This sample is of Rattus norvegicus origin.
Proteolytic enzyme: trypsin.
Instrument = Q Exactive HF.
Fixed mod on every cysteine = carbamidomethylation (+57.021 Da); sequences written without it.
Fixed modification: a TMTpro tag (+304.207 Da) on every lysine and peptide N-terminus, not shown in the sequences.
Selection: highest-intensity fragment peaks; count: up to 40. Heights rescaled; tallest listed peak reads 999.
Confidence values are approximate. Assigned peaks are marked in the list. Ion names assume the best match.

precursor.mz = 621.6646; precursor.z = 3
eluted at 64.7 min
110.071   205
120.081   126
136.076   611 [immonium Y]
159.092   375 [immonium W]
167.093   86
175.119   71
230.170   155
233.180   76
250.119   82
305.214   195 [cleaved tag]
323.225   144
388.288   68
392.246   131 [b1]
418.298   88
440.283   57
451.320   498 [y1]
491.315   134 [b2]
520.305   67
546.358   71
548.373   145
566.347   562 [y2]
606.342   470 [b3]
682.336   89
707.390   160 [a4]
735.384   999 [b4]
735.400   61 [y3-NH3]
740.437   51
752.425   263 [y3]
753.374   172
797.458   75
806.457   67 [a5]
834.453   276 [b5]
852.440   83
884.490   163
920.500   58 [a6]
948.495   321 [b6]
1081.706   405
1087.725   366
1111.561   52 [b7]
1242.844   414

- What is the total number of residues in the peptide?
  Peptide length = 10 residues.

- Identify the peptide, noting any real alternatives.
  - SVDEVNYWDK | 99%

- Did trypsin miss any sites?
  Missed sites: 0.